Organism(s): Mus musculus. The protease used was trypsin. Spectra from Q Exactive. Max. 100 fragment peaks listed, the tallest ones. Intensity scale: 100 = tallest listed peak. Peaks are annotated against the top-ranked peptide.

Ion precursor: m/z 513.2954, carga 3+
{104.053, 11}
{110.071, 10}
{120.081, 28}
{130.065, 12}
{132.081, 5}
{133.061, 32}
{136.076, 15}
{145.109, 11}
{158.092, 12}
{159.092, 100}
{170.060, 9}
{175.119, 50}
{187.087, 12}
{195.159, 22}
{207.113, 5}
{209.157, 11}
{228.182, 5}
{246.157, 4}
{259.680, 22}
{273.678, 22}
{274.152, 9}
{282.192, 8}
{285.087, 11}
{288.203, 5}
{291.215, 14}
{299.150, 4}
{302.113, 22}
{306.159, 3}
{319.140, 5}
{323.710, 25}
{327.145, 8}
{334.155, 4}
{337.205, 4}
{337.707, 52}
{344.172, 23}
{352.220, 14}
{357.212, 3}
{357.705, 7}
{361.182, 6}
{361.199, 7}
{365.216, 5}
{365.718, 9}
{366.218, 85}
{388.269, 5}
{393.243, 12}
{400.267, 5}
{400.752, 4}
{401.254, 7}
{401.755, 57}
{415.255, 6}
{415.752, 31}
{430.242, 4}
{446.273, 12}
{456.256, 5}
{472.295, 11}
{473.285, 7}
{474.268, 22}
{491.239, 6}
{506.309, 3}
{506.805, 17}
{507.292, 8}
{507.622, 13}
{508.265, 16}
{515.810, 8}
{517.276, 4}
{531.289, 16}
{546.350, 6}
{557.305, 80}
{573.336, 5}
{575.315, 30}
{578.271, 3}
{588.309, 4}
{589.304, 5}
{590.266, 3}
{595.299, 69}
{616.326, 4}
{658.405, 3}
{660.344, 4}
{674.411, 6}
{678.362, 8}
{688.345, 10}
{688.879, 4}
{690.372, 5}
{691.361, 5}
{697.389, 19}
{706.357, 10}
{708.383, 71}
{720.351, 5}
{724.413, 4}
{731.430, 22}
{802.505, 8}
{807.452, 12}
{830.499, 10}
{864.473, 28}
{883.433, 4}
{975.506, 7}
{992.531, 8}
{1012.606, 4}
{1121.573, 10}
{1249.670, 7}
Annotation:
175.119	y1+
361.199	y2+
508.265	y3+
595.299	y4+
708.383	y5+
807.452	y6+
864.473	y7+
992.531	y8+
1121.573	y9+
209.157	b1++
546.350	b2+
273.678	b2++
674.411	b3+
337.707	b3++
731.430	b4+
366.218	b4++
830.499	b5+
415.752	b5++
472.295	b6++
515.810	b7++
158.092	y1-NH3+
344.172	y2-NH3+
491.239	y3-NH3+
578.271	y4-NH3+
690.372	y5-H2O+
691.361	y5-NH3+
975.506	y8-NH3+
357.212	b4-H2O++
357.705	b4-NH3++
1012.606	b7-H2O+
506.805	b7-H2O++
802.505	a5+
507.292	prec-H2O+++
507.622	prec-NH3+++
306.159	FW-CO internal
334.155	FW internal
120.081	F immonium
159.092	W immonium
145.109	intact tag
ID: (itraq4)-K(itraq4)EQGVLSFWR, firm
Molecular formula: C66[13C]6H112N18[15N]2O17
Theoretical neutral mass: 1536.8656 Da
Bond coverage: 9 of 9
Source protein: ADP/ATP translocase 2 (Slc25a5, P51881)
Position in protein: 63-72
Cleavage: one end was not made by the enzyme